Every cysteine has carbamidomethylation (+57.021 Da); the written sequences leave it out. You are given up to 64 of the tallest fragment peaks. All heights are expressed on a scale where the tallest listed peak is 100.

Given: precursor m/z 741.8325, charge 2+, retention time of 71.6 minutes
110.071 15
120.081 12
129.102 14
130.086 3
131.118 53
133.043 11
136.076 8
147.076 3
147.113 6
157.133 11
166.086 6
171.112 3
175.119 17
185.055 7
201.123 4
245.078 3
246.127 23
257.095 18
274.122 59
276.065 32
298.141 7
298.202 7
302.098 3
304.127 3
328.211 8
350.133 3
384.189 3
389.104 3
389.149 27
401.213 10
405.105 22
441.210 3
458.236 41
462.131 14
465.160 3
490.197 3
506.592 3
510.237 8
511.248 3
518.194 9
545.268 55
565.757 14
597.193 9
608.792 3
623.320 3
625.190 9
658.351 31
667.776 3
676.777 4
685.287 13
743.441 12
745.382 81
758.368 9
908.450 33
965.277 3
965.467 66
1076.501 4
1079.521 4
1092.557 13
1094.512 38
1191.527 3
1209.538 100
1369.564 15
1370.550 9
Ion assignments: 133.043 = Imm-C(cam) | 136.076 = Imm-Y | 175.119 = y1+ | 201.123 = internal SL | 245.078 = internal DE | 246.127 = a2+ | 274.122 = b2+ | 276.065 = internal CD | 302.098 = internal DEG | 350.133 = internal EGY | 384.189 = y3-NH3+ | 389.149 = b3+ | 401.213 = y3+ | 405.105 = internal CDE | 441.210 = y4-NH3+ | 458.236 = y4+ | 462.131 = internal CDEG | 465.160 = internal DEGY | 490.197 = a4+ | 518.194 = b4+ | 545.268 = y5+ | 658.351 = y6+ | 676.777 = y12-NH3++ | 685.287 = y12++ | 745.382 = y7+ | 908.450 = y8+ | 965.467 = y9+ | 1076.501 = y10-H2O+ | 1094.512 = y10+ | 1191.527 = y11-H2O+ | 1209.538 = y11+ | 1369.564 = y12+
ID: ICDEGYSLSGPER, 0.99
Calculated mass: 1481.6457 Da
Precursor error: +3.2 ppm
Matched intensity: 73%
Bond coverage: 11 of 12
Residues the ladder does not order: P11-E12

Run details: Sample: Homo sapiens. Recorded for this sample: material: peripheral blood mononuclear cell nuclear extract; treatment: none (nuclear proteome); extract: nuclear extract, FASP digest; method: label-free, SAX fractionation; fraction: SAX pH 6. The technique used to fragment the peptides was HCD.